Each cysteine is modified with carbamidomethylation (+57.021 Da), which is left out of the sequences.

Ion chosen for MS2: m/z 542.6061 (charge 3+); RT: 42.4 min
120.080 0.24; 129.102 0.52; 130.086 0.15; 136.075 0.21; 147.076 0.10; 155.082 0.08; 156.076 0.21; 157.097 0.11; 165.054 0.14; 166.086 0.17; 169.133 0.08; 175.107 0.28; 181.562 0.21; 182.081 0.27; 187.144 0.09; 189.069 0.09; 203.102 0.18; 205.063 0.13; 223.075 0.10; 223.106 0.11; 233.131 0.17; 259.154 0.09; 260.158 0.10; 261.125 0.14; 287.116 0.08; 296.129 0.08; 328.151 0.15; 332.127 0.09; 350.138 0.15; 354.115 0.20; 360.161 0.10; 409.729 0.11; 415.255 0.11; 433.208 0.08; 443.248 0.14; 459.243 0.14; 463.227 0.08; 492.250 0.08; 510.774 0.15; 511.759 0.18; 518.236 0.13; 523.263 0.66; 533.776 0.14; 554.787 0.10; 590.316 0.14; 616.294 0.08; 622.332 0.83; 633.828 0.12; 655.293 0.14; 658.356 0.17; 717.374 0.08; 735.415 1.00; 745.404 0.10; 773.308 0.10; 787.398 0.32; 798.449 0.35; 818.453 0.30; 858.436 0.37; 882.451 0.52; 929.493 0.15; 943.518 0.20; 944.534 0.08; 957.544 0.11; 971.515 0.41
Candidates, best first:
#1 GLRTTEEALHASHGF - 0.99
Mods: none
Chemical formula: C70H108N22O23
Precursor error: +0.4 ppm
Backbone bonds with an ion: 9 of 14
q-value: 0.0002
From protein: NADH dehydrogenase [ubiquinone] 1 alpha subcomplex subunit 13 (NDUFA13, Q9P0J0)
Position in protein: 126-140
Taxon: Homo sapiens
Precursor neutral mass: 1624.796 Da
Peak assignments: {"120.08": "immonium F", "166.09": "y1", "223.11": "y2", "328.15": "y6++", "360.16": "y3", "518.24": "y5", "554.79": "b10++", "590.32": "b11++", "633.83": "b12++", "655.29": "y6", "658.36": "b6", "787.40": "b7", "858.44": "b8", "943.52": "a9", "971.52": "b9"}
Likely interfering peptide: TTM[+15.9949]LVSRNF, 2+, precursor 542.78. Ions: b2 203.10, b3 350.14, y4 523.26, y5 622.33, y6 735.42, y7 882.45

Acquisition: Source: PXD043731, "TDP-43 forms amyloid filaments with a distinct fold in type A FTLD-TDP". The sample under study is from Homo sapiens. The digesting enzyme was chymotrypsin. Acquisition details: instrument Orbitrap Eclipse, fragmentation HCD.